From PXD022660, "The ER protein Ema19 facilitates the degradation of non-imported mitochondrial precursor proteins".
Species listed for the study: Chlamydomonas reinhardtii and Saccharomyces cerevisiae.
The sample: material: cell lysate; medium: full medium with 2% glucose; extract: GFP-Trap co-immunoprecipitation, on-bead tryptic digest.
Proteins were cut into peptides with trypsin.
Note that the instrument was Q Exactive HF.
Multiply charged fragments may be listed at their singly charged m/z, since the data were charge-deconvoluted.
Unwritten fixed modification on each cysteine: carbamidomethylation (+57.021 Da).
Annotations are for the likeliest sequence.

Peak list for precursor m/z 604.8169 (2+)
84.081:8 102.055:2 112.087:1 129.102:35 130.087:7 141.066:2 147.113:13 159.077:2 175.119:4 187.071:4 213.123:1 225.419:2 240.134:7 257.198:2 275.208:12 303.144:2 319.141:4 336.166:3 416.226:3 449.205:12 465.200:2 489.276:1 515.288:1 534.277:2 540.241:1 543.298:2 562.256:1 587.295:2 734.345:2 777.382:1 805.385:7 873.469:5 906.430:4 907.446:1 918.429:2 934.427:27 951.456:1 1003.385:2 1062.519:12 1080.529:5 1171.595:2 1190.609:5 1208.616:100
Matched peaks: -
Hits: not identified
Neutral mass: 1207.619 Da